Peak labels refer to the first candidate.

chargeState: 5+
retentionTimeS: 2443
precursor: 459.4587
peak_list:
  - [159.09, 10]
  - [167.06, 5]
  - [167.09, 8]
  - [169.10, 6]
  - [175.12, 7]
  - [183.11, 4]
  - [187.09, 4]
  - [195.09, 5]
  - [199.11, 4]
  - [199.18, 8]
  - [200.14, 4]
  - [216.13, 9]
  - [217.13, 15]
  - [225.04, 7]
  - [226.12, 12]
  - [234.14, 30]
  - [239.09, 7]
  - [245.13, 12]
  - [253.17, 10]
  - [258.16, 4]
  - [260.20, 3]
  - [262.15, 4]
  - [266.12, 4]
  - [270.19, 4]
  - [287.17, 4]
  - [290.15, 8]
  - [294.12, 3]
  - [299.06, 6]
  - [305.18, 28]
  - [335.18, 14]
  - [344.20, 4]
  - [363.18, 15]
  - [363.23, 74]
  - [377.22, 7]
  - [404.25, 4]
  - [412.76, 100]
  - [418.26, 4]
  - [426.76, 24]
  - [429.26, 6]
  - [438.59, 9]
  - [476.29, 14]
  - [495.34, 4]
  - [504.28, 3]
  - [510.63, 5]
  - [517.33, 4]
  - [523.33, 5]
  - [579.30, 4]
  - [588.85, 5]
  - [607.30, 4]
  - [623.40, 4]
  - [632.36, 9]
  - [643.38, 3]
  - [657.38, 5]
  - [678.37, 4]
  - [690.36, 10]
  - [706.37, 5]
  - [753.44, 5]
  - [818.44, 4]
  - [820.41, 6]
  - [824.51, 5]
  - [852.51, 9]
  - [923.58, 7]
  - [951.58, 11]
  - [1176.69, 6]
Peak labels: nothing assigned
Possible sequences: unidentified
Neutral mass: 2292.257 Da

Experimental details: The peptides result from digestion with trypsin. Acquired with HCD fragmentation.